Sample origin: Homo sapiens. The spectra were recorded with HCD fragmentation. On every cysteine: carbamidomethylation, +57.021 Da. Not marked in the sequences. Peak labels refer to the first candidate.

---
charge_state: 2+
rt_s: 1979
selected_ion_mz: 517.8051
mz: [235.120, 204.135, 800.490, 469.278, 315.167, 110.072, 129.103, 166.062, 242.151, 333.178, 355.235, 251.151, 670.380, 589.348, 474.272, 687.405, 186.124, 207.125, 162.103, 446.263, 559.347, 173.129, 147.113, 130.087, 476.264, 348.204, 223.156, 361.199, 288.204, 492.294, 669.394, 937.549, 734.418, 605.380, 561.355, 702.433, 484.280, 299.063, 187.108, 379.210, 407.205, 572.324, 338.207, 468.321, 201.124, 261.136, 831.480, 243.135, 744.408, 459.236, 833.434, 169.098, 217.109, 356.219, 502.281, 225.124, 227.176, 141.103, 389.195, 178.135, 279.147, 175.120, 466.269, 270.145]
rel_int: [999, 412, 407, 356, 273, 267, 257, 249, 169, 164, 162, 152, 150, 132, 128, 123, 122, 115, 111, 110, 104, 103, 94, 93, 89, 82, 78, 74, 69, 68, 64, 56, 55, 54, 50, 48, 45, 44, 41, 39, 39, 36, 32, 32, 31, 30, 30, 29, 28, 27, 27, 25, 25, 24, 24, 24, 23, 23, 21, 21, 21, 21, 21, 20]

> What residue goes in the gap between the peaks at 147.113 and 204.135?
A residue mass of 57.021, that of glycine (G), matches the observed gap of 57.022.

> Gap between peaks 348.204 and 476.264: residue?
Delta = 128.060; match: glutamine (Q) (residue mass 128.059).

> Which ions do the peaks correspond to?
y1 +K at 147.113; y2 +G at 204.135; y3 +E at 333.178; y4 +I at 446.263; y5 +L at 559.347; y6 +Q at 687.405; y7 +L at 800.490; y8 +H at 937.549; y8^2 at 469.278; b2 +PH at 235.120; b3 +L at 348.204; b4 +Q at 476.264; b5 +L at 589.348; b6 +I at 702.433; b7 +E at 831.480; y1-H2O at 129.103; y1-NH3 at 130.087; y2-H2O at 186.124; y2-NH3 at 187.108; y3-H2O at 315.167; y6-H2O at 669.394; y6-NH3 at 670.380; b2-H2O at 217.109; b4-NH3 at 459.236; b5-NH3 at 572.324; a2 at 207.125; a5 at 561.355; internal-HL-CO at 223.156; internal-IE-H2O at 225.124; internal-LI at 227.176; internal-LQ at 242.151; internal-IE at 243.135; internal-HL at 251.151; internal-LIE-H2O at 338.207; internal-LQL at 355.235; internal-LIE at 356.219; internal-HLQ at 379.210; internal-LQLI at 468.321; internal-QLIE at 484.280; internal-HLQL at 492.294; immonium H at 110.072

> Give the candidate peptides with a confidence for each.
  PHLQLIEGK - 99%

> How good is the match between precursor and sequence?
Theory gives m/z 517.8033; the error is then +3.5 ppm.

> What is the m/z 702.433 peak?
The peak at m/z 702.433 is the ion b6, which here means the first 6 residues (PHLQLI), charge 1+.

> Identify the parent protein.
Band 4.1-like protein 2 (EPB41L2, O43491), residues 603 to 611.

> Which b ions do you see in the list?
b2, b3, b4, b5, b6 and b7.